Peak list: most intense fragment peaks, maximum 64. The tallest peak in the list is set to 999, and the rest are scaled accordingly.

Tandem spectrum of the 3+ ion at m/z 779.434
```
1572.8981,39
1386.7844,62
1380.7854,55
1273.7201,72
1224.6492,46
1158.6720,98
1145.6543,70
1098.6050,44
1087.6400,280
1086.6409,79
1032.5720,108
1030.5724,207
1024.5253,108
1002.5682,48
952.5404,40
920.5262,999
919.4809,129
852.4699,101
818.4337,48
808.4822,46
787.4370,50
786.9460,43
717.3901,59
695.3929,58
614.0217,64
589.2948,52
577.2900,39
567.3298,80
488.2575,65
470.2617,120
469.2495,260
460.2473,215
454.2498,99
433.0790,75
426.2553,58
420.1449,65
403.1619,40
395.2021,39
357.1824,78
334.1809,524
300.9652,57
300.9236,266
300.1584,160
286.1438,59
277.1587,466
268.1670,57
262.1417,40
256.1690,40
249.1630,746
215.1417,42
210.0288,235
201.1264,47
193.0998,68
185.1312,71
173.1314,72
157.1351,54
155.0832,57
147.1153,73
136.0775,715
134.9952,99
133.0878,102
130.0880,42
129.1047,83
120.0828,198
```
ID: YLGYPGLWLQLLTTKEPTDK - 0.99
Modifications: none
Elemental formula: C111H170N24O31
Calculated monoisotopic mass: 2335.2464 Da
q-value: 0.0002
Neutral mass: 2335.280 Da
Order not shown by the fragments: Y1-L2, P5-L7, W8-L9, P17-T18
Fragment ions: 920.5262 [y(16)++]; 249.1630 [a(2)]; 136.0775 [Y immonium]; 334.1809 [b(3)]; 277.1587 [b(2)]; 460.2473 [y(4)]; 1030.5724 [y(18)++]; 919.4809 [y(8)]; 1032.5720 [y(9)]; 454.2498 [int PGLW]; 129.1047 [y(1)-H2O]; 147.1153 [y(1)]; 1273.7201 [y(11)]; 1145.6543 [y(10)]; 286.1438 [y(5)-H2O++]; 717.3901 [y(6)]; 695.3929 [int PGLWLQ]; 155.0832 [int PG]; 268.1670 [int PGL]; 589.2948 [y(5)]; 818.4337 [y(7)]; 786.9460 [y(13)++]; 215.1417 [int LT]; 130.0880 [y(1)-NH3]; 262.1417 [y(2)]; 1572.8981 [y(13)]

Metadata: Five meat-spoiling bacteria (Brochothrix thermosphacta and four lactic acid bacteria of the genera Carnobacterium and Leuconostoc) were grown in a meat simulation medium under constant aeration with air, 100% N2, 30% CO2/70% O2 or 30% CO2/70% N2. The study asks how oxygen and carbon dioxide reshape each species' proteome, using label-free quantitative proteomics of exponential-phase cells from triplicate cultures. Experimental condition: material: bacterial cells; medium: meat simulation medium; time: exponential growth phase. The protease used was trypsin. The fragmentation method was HCD, and the measurements were made on Q Exactive HF-X.